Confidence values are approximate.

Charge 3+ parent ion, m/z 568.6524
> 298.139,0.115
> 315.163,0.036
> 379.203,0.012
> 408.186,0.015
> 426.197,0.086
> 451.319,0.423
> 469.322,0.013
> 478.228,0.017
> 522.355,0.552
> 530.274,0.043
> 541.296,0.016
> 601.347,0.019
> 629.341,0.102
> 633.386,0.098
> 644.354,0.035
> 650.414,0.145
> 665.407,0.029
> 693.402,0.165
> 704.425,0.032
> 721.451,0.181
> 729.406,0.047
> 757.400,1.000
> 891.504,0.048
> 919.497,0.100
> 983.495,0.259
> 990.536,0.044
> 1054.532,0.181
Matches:
- (ac)-AM(ox)LRVQPEAQAK(tmtpro)	99%
Chemical formula: C67[13C]7H127N19[15N]2O22S; Calculated mass: 1702.9361 Da; Mass error: -0.4 ppm; Intensity explained: 95%; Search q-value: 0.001; Source protein: Proteasome activator complex subunit 1 (PSME1, Q06323); Protein's organism: Homo sapiens; Measured neutral mass: 1702.935 Da; Residues whose order the peaks leave open: A1-R4, P7-E8
Annotation:
mz,ion
298.139,internal PEA
379.203,b6^2
426.197,internal QPEA
451.319,y1
522.355,y2
530.274,b4
601.347,a5
629.341,b5
633.386,y3-17
650.414,y3
693.402,b6-64
704.425,y4-17
721.451,y4
729.406,a6
757.400,b6
919.497,b8-64
983.495,b8
990.536,b9-64
1054.532,b9

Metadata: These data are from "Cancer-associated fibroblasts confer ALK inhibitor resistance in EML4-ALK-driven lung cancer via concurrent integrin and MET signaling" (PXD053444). Source organism: Homo sapiens. The sample: run type: fraction series; extract: whole proteome (no phospho-enrichment); tmt channels: vehicle (DMSO) or ALK inhibitor (AL1), monoculture or coculture with fibroblasts, 4 replicates each; fraction: 08. The protease used was trypsin. Acquisition was done on Q Exactive.